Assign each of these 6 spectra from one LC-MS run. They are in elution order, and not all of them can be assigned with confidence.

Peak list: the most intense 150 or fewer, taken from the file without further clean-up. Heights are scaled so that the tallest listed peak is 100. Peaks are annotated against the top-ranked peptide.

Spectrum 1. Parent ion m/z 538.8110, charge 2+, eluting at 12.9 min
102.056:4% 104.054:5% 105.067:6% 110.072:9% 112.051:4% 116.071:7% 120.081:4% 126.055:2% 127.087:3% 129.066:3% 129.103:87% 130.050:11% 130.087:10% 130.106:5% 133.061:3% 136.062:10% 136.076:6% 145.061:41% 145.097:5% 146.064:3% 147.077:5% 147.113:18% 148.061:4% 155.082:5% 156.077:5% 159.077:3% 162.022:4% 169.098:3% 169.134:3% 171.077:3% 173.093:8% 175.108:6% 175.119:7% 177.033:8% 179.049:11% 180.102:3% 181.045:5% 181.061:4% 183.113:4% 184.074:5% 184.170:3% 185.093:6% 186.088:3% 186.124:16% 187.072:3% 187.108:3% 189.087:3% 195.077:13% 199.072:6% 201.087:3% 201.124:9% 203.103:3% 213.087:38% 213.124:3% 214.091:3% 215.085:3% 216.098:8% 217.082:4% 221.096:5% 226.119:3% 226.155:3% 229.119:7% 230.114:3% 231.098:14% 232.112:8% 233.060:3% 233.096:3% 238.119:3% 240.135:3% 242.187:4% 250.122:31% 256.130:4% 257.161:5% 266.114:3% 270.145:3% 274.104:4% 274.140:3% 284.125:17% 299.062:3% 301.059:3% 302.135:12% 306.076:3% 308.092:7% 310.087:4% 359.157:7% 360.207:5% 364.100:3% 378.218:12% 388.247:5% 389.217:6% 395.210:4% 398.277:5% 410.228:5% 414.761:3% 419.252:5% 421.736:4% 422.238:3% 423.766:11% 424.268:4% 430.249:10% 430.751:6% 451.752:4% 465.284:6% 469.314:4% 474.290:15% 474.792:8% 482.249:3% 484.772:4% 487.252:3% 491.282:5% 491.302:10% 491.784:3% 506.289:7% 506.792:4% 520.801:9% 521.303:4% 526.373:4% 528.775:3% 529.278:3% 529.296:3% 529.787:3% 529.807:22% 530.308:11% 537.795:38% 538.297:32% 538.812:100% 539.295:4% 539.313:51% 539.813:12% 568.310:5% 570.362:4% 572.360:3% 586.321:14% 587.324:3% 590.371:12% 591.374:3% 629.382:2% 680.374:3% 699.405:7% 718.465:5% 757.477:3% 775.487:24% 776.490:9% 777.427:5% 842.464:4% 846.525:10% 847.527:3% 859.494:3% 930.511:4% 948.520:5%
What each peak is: none made
ID: no confident match

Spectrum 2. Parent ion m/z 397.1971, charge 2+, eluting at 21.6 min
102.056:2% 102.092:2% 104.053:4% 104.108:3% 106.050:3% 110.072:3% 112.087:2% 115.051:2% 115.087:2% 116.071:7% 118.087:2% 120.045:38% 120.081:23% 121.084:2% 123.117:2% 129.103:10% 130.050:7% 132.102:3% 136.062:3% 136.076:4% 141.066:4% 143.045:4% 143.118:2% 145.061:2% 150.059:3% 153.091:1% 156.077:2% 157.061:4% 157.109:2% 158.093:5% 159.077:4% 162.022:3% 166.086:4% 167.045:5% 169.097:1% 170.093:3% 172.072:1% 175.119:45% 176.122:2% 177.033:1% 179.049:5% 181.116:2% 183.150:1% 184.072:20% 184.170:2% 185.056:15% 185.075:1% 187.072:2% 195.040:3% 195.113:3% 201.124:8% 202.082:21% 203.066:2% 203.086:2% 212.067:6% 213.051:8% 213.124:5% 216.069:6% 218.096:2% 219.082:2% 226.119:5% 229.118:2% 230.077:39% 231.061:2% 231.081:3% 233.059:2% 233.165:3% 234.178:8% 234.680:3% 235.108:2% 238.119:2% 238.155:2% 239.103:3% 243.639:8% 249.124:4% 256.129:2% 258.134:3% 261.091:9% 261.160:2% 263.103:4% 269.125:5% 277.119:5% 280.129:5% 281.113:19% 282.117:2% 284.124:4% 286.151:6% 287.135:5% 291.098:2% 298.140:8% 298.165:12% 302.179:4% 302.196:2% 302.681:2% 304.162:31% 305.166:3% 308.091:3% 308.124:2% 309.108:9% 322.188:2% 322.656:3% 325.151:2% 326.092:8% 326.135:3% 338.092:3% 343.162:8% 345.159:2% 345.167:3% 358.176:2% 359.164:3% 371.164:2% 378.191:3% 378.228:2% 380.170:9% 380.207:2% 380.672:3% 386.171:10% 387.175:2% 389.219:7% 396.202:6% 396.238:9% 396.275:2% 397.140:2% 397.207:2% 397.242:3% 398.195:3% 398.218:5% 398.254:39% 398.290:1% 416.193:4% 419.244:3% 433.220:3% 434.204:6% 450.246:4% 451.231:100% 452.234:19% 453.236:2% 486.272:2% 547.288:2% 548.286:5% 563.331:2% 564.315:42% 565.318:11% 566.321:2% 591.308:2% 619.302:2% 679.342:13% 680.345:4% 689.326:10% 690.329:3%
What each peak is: none made
ID: none found

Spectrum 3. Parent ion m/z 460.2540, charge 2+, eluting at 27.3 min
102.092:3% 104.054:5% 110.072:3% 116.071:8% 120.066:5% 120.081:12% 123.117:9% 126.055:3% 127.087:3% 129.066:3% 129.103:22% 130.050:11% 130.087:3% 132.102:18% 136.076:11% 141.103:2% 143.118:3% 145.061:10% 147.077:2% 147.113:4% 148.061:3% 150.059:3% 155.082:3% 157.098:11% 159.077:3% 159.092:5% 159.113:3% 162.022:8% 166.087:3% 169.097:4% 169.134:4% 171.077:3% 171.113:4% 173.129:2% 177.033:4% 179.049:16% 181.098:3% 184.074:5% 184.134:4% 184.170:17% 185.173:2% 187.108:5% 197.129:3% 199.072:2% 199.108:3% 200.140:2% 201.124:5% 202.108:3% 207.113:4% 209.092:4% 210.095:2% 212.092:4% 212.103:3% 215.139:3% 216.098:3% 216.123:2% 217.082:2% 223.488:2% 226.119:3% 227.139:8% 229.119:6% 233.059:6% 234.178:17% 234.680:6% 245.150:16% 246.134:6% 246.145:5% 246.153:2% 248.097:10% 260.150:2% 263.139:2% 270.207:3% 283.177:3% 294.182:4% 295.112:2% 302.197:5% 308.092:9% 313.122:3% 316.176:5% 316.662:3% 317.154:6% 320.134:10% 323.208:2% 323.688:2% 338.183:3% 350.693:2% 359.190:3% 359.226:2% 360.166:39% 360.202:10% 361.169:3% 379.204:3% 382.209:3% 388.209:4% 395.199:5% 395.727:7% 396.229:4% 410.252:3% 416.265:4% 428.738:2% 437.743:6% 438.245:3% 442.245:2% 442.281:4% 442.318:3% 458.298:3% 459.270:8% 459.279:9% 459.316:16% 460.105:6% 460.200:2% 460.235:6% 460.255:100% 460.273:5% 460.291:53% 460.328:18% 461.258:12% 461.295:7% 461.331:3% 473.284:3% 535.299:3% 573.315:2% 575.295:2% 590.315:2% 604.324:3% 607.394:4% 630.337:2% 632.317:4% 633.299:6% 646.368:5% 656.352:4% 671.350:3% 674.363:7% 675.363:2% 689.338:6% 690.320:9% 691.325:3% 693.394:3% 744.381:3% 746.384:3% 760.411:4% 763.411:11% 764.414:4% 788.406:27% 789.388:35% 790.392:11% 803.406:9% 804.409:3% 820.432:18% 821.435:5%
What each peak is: none made
ID: no confident match

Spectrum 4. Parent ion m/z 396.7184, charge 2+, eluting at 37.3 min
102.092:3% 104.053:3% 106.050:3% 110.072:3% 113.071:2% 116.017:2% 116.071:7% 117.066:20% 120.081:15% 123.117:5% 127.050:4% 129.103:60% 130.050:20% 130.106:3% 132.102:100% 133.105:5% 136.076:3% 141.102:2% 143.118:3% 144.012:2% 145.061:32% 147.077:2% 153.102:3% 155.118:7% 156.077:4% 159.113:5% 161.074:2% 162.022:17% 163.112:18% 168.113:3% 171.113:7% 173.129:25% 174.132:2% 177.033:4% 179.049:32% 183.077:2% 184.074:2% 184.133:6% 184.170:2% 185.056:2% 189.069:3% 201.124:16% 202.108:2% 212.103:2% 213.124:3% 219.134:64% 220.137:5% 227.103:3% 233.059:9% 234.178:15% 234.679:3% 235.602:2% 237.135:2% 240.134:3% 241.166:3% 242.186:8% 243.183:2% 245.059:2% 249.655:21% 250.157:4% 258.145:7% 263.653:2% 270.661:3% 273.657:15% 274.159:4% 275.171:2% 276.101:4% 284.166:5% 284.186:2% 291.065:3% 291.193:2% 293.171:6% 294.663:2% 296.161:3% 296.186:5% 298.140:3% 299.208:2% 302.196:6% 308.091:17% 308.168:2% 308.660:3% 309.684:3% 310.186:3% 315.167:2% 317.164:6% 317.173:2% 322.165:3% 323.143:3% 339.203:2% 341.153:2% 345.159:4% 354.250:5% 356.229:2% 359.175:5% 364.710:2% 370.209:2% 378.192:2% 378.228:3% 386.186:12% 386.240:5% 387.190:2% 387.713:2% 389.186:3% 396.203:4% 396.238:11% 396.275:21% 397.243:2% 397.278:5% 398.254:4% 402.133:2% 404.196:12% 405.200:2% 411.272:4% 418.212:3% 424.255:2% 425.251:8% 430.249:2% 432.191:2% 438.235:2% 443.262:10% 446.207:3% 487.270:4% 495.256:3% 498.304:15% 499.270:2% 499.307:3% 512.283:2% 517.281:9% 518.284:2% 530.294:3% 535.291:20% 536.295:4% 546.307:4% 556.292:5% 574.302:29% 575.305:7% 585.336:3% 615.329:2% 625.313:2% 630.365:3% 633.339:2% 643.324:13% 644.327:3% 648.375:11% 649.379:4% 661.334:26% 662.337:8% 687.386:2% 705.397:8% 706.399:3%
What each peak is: 132.102 = y1 +L, 219.134 = y2 +S, 535.291 = y5 +KGM, 648.375 = y6 +L, 705.397 = y7 +G, 145.061 = b2 +SG, 258.145 = b3 +L, 386.240 = b4 +K, 443.262 = b5 +G, 574.302 = b6 +M, 661.334 = b7 +S, 201.124 = y2-H2O, 389.186 = y4-H2O, 517.281 = y5-H2O, 630.365 = y6-H2O, 687.386 = y7-H2O, 127.050 = b2-H2O, 240.134 = b3-H2O, 425.251 = b5-H2O, 556.292 = b6-H2O, 643.324 = b7-H2O, 322.165 = b7-H2O++, 117.066 = a2, 546.307 = a6, 633.339 = a7, 387.713 = prec-H2O++, 143.118 = int. GL-CO, 161.074 = int. GM-CO, 171.113 = int. GL, 189.069 = int. GM, 242.186 = int. LK, 276.101 = int. GMS, 299.208 = int. GLK, 317.164 = int. KGM, 356.229 = int. GLKG, 404.196 = int. KGMS, 430.249 = int. LKGM, 104.053 = imm M, 133.105 = y1 isotope, 220.137 = y2 isotope, 405.200 = int. KGMS isotope, 518.284 = y5-H2O isotope, 536.295 = y5 isotope, 575.305 = b6 isotope, 644.327 = b7-H2O isotope, 649.379 = y6 isotope, 662.337 = b7 isotope, 706.399 = y7 isotope
ID: SGLKGMSL
Match confidence: 98%
Modified residues: none; Formula: C33H61N9O11S; Mass error: +1.4 ppm; Share of listed intensity explained: 47%; Species: Mus musculus

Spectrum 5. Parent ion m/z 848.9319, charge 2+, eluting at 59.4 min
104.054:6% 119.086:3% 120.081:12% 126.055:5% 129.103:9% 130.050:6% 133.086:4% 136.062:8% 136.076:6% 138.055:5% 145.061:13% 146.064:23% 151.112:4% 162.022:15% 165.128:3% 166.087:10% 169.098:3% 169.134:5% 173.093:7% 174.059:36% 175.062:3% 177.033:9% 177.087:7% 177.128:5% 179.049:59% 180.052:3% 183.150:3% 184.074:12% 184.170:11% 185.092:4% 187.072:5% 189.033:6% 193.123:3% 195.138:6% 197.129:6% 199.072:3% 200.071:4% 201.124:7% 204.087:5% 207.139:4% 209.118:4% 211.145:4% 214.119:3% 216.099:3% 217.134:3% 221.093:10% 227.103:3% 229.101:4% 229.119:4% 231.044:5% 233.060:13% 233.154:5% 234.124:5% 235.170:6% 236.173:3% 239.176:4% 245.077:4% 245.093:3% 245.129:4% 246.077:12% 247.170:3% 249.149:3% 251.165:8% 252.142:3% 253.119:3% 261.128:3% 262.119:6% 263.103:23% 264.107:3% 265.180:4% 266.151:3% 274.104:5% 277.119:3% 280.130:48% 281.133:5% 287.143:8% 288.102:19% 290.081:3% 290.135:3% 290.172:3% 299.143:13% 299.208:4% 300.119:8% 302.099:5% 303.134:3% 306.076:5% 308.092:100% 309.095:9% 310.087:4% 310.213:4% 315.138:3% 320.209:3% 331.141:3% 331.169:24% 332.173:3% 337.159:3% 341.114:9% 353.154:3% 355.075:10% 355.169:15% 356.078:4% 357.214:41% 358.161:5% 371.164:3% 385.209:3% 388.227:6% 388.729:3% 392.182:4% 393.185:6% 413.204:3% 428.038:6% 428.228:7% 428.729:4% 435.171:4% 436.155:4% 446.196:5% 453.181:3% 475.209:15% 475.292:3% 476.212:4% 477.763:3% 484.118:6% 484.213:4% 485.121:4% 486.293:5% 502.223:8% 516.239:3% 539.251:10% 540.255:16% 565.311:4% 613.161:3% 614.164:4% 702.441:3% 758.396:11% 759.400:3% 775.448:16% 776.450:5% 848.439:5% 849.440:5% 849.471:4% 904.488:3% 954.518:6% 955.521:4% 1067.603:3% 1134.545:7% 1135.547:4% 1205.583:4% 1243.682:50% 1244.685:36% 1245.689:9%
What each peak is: none made
ID: no reliable match

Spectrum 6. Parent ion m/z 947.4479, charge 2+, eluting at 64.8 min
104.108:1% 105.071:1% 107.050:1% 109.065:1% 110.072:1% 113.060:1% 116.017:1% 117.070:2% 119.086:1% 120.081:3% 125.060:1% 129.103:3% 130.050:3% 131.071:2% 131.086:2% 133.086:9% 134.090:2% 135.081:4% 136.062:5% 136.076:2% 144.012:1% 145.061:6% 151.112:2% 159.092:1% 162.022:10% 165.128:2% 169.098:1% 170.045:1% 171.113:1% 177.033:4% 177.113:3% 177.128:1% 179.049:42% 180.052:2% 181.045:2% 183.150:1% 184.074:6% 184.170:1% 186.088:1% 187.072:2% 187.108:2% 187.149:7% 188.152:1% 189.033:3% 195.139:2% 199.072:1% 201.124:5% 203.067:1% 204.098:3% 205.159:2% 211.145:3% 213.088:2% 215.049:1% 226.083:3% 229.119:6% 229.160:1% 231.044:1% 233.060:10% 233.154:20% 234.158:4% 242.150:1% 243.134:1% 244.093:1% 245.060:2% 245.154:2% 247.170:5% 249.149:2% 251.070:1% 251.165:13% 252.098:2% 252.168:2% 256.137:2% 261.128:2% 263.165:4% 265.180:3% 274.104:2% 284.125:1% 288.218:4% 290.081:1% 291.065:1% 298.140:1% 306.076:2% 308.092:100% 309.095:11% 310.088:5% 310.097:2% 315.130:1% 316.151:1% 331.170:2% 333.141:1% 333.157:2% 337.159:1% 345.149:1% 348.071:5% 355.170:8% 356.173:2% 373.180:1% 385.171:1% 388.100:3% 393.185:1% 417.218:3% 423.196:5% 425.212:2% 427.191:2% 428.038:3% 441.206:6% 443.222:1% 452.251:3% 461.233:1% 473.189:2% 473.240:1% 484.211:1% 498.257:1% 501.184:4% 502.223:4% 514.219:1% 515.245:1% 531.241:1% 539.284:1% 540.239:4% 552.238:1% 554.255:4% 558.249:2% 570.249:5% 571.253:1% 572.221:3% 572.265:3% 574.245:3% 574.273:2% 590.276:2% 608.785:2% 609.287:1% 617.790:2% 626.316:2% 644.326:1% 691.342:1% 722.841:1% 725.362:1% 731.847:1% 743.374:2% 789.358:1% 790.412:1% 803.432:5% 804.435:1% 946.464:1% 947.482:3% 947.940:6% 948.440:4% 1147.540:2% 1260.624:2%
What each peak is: 204.098 = y2 +NA, 333.141 = y3 +E, 229.119 = b2 +VE, 691.342 = b6, 790.412 = b7 +V, 1147.540 = b11, 574.273 = b11++, 1260.624 = b12 +I, 731.847 = b14++ +DS, 186.088 = y2-H2O, 187.072 = y2-NH3, 315.130 = y3-H2O, 722.841 = b14-H2O++, 201.124 = a2, 110.072 = imm H
ID: VEPDIHVDANGIDSVENA
Match confidence: 90%
Modified residues: none; Formula: C79H124N22O32; Mass error: +3.2 ppm; Share of listed intensity explained: 6%; Species: Mus musculus

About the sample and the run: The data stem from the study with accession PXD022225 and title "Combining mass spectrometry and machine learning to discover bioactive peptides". The sample originates from Mus musculus. The peptides went into the measurement without being digested by a protease. The data were collected using HCD fragmentation.